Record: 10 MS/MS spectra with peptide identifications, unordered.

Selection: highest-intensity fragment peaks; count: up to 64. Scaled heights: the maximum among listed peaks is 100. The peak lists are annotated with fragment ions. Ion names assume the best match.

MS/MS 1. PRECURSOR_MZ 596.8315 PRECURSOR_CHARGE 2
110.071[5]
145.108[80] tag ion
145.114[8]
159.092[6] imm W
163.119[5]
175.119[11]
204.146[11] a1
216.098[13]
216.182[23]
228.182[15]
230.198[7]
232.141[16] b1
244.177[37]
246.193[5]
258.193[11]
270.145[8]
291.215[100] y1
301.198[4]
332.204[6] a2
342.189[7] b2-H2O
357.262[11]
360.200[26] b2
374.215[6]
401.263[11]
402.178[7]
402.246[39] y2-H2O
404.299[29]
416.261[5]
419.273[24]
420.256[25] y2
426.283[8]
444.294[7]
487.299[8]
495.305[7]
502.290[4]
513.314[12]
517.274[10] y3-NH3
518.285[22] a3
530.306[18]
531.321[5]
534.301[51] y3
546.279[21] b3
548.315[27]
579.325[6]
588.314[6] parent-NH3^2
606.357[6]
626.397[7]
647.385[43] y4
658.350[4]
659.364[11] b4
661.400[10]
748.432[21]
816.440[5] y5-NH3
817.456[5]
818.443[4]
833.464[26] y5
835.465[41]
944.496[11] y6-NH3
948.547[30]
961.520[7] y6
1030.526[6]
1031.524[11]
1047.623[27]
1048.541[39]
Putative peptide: (+144.10)-SQWLNEK(+144.10) (0.99)

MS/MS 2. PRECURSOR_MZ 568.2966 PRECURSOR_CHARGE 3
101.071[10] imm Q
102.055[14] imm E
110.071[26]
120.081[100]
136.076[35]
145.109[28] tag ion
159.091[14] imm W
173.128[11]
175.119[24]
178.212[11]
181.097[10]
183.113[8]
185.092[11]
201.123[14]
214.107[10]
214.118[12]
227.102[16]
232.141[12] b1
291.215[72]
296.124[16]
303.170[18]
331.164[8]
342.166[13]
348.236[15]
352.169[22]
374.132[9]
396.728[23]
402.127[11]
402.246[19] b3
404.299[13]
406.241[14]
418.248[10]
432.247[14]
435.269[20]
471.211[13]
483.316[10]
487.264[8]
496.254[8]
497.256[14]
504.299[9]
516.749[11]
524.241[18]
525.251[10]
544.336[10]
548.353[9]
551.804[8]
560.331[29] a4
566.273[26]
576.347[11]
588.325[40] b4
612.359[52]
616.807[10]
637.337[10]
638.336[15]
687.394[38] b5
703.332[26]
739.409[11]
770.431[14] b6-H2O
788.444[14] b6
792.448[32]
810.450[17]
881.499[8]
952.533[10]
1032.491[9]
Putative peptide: (+144.10)-SIGWVTTQSPESGIP (0.90)

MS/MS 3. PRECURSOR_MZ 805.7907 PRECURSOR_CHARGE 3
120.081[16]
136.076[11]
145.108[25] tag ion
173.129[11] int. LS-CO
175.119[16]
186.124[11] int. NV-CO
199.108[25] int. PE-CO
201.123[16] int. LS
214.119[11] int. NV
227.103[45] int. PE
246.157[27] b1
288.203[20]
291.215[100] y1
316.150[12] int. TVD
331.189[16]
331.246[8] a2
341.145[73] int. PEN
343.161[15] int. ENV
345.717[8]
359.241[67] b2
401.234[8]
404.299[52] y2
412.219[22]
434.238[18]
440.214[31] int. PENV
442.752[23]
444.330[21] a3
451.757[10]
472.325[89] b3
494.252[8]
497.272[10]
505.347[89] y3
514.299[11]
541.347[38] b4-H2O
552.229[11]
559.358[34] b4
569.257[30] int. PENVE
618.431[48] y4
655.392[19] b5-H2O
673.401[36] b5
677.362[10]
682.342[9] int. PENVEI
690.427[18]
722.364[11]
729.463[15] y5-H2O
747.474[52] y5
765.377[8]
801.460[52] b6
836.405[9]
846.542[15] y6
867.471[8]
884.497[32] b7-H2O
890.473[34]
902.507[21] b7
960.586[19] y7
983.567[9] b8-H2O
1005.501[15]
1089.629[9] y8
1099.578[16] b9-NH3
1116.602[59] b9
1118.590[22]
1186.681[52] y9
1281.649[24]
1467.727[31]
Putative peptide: (+144.10)-TILSNQTVDIPENVEITLK(+144.10) (0.99)

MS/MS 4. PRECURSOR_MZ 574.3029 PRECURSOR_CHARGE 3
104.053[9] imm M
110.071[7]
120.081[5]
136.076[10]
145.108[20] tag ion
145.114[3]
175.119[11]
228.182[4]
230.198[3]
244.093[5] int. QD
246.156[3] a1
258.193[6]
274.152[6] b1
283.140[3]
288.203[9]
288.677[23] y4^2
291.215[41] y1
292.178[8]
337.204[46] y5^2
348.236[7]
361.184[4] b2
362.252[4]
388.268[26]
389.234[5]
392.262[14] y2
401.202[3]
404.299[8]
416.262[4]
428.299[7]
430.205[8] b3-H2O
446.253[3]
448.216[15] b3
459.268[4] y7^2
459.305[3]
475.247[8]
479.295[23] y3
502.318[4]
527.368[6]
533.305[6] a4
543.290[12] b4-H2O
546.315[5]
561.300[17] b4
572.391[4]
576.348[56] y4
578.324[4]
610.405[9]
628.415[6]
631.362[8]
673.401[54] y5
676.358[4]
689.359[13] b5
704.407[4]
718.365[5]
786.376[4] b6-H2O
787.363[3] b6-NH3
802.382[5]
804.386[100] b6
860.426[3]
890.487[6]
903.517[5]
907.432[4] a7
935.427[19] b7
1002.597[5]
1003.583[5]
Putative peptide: (+144.10)-ESSLQDMLPPSTK(+144.10) (0.99)

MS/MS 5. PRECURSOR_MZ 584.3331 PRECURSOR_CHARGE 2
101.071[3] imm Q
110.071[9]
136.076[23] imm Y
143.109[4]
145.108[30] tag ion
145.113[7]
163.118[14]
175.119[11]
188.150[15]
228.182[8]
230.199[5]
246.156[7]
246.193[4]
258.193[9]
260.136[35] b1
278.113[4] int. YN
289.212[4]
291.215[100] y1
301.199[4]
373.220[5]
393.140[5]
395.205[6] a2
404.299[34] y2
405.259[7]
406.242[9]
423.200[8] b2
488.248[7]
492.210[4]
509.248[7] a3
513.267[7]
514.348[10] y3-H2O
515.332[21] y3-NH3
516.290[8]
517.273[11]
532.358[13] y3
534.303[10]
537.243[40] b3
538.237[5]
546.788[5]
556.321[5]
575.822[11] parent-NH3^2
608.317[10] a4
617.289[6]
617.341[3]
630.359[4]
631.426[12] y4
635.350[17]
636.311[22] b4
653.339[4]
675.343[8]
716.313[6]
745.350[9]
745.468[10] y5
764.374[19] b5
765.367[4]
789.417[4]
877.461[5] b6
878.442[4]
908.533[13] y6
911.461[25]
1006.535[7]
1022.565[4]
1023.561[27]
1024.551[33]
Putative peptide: (+144.10)-DYNVQIK(+144.10) (0.99)

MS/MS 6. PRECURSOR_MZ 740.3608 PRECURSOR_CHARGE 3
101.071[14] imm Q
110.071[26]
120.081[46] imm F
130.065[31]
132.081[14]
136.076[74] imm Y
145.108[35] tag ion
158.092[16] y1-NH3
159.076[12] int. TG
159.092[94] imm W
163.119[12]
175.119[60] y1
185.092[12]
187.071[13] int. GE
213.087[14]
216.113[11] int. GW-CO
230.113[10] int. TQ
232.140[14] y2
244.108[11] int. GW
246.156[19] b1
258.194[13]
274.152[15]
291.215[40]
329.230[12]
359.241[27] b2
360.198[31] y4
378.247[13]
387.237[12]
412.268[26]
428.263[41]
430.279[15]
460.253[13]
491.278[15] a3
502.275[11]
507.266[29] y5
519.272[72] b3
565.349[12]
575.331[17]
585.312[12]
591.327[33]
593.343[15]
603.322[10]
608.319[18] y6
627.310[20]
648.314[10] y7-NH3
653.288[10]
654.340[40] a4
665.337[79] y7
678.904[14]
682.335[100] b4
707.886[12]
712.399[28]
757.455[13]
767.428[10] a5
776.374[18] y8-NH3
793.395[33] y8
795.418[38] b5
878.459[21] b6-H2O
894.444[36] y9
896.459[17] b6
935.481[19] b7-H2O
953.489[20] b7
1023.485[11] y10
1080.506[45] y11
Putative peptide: (+144.10)-TIC(+57.02)YITGWGETQGTFGAGR (0.99)

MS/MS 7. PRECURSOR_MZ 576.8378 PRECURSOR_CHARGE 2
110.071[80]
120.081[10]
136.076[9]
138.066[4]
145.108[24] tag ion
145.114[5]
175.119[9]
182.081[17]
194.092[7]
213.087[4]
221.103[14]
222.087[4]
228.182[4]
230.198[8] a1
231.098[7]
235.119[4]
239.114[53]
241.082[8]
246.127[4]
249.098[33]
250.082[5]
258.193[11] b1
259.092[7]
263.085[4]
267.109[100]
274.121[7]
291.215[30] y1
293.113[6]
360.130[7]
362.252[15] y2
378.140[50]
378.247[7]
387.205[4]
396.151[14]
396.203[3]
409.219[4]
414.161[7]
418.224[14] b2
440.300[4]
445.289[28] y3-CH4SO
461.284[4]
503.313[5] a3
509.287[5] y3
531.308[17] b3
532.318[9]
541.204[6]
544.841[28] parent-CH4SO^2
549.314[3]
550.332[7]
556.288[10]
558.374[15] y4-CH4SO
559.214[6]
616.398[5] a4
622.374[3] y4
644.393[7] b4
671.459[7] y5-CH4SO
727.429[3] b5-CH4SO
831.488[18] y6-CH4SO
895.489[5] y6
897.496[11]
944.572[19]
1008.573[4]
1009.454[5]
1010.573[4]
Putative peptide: (+144.10)-LC(+57.02)LIM(+15.99)AK(+144.10) (0.90)

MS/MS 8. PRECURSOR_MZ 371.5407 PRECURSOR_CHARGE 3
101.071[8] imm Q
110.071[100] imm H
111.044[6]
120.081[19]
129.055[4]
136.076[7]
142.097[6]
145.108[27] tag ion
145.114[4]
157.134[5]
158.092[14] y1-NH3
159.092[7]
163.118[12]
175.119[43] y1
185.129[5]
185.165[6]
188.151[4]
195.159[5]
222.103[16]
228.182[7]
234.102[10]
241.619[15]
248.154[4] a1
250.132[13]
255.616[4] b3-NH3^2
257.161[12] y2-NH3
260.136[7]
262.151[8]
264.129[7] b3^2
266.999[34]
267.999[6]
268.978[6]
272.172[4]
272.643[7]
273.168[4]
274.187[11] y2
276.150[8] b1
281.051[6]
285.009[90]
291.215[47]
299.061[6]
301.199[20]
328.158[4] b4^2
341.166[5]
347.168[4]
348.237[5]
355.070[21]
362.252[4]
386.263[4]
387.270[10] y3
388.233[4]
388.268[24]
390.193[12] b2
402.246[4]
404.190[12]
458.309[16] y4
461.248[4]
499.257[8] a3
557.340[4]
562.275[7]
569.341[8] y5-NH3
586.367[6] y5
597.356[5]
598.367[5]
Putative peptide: (+144.10)-MNHQALVR (0.99)

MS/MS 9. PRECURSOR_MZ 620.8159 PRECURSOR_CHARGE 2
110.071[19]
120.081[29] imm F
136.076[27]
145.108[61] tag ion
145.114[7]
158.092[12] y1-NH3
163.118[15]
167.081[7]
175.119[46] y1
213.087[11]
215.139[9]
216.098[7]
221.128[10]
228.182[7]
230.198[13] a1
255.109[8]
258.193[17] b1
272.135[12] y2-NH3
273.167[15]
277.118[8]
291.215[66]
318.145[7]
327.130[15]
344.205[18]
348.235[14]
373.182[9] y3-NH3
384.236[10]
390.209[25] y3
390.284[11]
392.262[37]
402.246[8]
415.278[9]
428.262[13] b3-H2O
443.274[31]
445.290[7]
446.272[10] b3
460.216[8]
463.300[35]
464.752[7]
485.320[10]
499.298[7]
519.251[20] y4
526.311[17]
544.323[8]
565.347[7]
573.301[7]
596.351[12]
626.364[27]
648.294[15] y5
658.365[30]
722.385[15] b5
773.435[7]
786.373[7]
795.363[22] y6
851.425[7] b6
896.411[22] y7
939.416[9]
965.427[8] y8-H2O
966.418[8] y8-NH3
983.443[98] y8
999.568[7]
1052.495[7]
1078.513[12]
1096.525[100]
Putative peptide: (+144.10)-LSTFEETNR (0.99)

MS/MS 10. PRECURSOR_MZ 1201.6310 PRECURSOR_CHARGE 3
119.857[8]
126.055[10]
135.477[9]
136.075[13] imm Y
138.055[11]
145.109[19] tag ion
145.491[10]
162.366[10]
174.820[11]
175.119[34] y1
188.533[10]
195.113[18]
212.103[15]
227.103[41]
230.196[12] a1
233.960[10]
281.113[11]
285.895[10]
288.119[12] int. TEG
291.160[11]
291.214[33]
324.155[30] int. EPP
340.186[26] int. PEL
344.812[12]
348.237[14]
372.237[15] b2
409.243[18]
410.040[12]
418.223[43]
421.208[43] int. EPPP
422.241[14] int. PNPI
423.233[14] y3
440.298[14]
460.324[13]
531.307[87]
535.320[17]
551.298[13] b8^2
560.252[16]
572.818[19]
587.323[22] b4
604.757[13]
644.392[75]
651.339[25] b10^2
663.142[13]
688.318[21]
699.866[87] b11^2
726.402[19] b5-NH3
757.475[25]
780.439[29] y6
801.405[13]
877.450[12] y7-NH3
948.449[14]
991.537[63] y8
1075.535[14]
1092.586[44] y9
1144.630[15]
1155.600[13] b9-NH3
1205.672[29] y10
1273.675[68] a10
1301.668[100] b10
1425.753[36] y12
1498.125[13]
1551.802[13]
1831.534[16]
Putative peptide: (+144.10)-INSQRPFNAEPPPELLTEGYITPNPIFFTR (0.90)

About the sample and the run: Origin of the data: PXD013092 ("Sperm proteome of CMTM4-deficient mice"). The sample derives from Mus musculus. Sample conditions: material: sperm; itraq mix: Cmtm4 knockout and wild type. Digested with trypsin. For these measurements the instrument was Q Exactive.